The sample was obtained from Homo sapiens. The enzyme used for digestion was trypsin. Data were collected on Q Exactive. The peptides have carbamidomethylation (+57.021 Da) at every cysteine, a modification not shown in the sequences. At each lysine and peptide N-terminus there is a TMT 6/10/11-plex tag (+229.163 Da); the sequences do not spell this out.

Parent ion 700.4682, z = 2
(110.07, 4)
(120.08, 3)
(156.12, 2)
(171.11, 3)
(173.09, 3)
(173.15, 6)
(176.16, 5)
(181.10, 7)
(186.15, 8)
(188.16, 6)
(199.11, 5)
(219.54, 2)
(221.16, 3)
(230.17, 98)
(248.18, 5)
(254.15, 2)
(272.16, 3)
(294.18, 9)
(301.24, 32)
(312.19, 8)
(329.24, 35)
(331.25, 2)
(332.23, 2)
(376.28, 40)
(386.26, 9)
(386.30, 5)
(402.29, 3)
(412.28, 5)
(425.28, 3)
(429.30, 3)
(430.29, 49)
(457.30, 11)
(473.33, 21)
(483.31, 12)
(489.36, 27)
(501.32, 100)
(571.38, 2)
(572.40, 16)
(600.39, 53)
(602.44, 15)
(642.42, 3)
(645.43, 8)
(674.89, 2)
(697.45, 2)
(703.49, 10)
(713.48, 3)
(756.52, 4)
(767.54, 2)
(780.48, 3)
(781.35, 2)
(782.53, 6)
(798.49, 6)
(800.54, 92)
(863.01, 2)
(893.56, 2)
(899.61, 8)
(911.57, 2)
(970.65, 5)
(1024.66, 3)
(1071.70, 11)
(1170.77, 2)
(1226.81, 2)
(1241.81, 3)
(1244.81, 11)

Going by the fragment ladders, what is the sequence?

The 2+ precursor ion, m/z 700.4682, has neutral mass 1398.922 Da.

y ladder from the C-terminus, baseline water + proton = 19.018:
y1 376.28: +357.26 = K(+229.16)
y2 489.36: +113.08 = L/I
y3 602.44: +113.08 = L/I
y4 703.49: +101.05 = T
y5 800.54: +97.05 = P
y6 899.61: +99.07 = V
y7 970.65: +71.04 = A
y8 1071.70: +101.05 = T
From the final y ion to the whole peptide (MH+): 328.23 = V with the terminal +229.16

b series read N-terminus first; origin at a proton (1.007):
b1 329.24: +328.23 = V with the terminal +229.16
b2 430.29: +101.05 = T
b3 501.32: +71.03 = A
b4 600.39: +99.07 = V
b5 697.45: +97.06 = P
b6 798.49: +101.04 = T
b7 911.57: +113.08 = L/I
b8 1024.66: +113.09 = L/I
MH+ minus water minus the last b ion: 357.26 = K(+229.16)

VTAVPTLLK is the matched peptide, and its calculated mass is 1398.922 Da. The steps do not tell L from I, so the letters chosen there are not shown by the ladders.

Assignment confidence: 99%
Peak identities:
  171.11 internal AV
  173.09 internal TA
  181.10 internal PT-18
  199.11 internal PT
  230.17 cleaved tag
  254.15 internal TAV-18
  272.16 internal TAV
  294.18 internal PTL-18
  301.24 a1
  312.19 internal PTL
  329.24 b1
  376.28 y1
  402.29 a2
  412.28 b2-18
  425.28 internal PTLL
  430.29 b2
  473.33 a3
  483.31 b3-18
  489.36 y2
  501.32 b3
  572.40 a4
  600.39 b4
  602.44 y3
  697.45 b5
  703.49 y4
  780.48 b6-18
  782.53 y5-18
  798.49 b6
  800.54 y5
  893.56 b7-18
  899.61 y6
  911.57 b7
  970.65 y7
  1024.66 b8
  1071.70 y8